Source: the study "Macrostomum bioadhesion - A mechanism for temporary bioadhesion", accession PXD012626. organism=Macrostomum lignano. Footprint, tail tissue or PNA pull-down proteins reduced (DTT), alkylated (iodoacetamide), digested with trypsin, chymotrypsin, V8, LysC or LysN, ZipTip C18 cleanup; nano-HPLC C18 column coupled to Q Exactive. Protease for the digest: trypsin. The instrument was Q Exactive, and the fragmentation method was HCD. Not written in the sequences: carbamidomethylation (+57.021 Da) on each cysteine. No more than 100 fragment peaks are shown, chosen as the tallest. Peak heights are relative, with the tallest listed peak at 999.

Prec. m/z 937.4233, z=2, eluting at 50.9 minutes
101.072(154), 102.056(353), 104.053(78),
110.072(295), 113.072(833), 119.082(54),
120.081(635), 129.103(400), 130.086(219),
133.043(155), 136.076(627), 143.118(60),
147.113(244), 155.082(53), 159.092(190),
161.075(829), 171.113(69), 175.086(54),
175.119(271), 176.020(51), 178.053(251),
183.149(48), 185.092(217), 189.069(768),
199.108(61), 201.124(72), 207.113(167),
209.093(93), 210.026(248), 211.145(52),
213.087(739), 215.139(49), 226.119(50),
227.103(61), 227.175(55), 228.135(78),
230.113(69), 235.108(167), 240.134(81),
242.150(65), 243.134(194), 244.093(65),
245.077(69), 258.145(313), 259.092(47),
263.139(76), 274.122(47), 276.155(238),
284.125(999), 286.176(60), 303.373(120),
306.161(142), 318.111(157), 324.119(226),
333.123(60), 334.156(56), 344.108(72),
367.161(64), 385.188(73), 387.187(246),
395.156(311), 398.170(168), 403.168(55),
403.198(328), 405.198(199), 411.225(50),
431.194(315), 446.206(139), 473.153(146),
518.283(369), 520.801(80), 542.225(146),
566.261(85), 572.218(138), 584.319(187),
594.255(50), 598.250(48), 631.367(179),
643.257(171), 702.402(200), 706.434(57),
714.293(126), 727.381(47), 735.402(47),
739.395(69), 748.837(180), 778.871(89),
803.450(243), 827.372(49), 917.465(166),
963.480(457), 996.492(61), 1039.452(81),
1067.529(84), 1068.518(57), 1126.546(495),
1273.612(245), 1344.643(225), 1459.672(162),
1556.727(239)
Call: GMEPDAFYCTALLEEK (0.99)
Modified residues: only the fixed ones
Formula: C82H124N18O28S2
Mass error: +2.5 ppm
Backbone bonds with an ion: 14 of 15
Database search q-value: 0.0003
Order taken from the database: G1-M2
What each peak is: 284.125 is int PDA, 161.075 is a2, 189.069 is b2, 120.081 is imm. F, 136.076 is imm. Y, 1126.546 is y9, 963.480 is y8, 129.103 is y1-H2O, 518.283 is y4, 102.056 is imm. E, 431.194 is int PDAF, 258.145 is y2-H2O, 387.187 is y3-H2O, 1273.612 is y10, 147.113 is y1, 803.450 is y7, 1556.727 is y13, 276.155 is y2, 1344.643 is y11, 130.086 is y1-NH3, 702.402 is y6, 405.198 is y3, 631.367 is y5, 1459.672 is y12, 318.111 is b3, 133.043 is imm. C(cam), 446.206 is int CTAL, 572.218 is int FYCT, 778.871 is y13++, 104.053 is imm. M, 286.176 is int TAL, 333.123 is int CTA, 594.255 is int PDAFY